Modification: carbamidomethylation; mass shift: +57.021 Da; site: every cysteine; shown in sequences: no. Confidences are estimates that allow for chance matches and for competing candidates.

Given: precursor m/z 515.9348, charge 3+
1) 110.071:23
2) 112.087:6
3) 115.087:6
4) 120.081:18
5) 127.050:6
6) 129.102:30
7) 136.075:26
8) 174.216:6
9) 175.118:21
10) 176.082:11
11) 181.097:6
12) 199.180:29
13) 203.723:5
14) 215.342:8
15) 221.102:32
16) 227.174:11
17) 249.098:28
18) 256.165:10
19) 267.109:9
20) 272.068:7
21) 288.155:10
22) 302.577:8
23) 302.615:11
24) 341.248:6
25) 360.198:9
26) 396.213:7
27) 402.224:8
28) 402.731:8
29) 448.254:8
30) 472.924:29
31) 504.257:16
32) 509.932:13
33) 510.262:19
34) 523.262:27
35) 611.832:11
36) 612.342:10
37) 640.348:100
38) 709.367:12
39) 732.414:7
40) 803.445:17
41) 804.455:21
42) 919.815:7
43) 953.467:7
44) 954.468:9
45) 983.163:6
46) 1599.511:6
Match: EHGLRPFSVYQGR (confidence 99%)
PTMs: none; Theoretical neutral mass: 1544.7848 Da; Matched intensity: 53%; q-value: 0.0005; Taxon: Aspergillus brasiliensis; Observed mass: 1544.783 Da; Residues whose order the peaks leave open: L4-R5, P6-F7, S8-V9, Q11-G12
Annotated peaks:
175.118 → y1
360.198 → y3
523.262 → y4
709.367 → y6
953.467 → y8
611.832 → y10++
640.348 → y11++
472.924 → y12+++
267.109 → b2
249.098 → b2-H2O
288.155 → b5-H2O++
509.932 → prec-H2O+++
510.262 → prec-NH3+++
110.071 → H immonium
112.087 → R-NH3 immonium
120.081 → F immonium
136.075 → Y immonium

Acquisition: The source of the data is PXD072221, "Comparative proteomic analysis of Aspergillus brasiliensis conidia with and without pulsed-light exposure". Species: Aspergillus brasiliensis CBS 101740. Proteins briefly migrated in SDS-PAGE, excised as a single band, cysteines alkylated, trypsin digested; label-free LC-MS/MS on a Q Exactive HF. The protease here was trypsin. Data were collected on Q Exactive HF.